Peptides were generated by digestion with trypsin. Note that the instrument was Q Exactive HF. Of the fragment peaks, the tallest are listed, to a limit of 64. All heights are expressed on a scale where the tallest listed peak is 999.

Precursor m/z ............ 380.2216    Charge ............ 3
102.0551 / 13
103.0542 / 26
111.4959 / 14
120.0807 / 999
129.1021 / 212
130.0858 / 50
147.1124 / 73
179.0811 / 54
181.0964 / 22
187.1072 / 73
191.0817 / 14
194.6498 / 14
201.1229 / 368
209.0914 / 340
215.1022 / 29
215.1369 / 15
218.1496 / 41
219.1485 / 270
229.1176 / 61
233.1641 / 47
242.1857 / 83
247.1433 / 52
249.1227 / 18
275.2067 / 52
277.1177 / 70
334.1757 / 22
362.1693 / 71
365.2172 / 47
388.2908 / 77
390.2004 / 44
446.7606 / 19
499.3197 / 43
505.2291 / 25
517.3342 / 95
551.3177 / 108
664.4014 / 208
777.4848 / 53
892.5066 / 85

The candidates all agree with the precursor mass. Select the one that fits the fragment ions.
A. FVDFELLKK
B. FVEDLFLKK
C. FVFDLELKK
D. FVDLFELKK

D, i.e. FVDLFELKK. Matched fragment ions of the b and y series: 9 for A, 7 for B, 8 for C and 11 for D.

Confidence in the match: near certain
Ion assignments: 147.1124 (y1) | 275.2067 (y2) | 388.2908 (y3) | 194.6498 (y3^2) | 517.3342 (y4) | 664.4014 (y5) | 777.4848 (y6) | 892.5066 (y7) | 446.7606 (y7^2) | 247.1433 (b2) | 362.1693 (b3) | 129.1021 (y1-18) | 130.0858 (y1-17) | 499.3197 (y4-18) | 219.1485 (a2) | 334.1757 (a3) | 187.1072 (VD-28 internal) | 201.1229 (DL-28 internal) | 215.1022 (VD internal) | 229.1176 (DL internal) | 242.1857 (LK internal) | 249.1227 (FE-28 internal) | 277.1177 (FE internal) | 390.2004 (LFE internal) | 505.2291 (DLFE internal) | 102.0551 (imm E) | 120.0807 (imm F)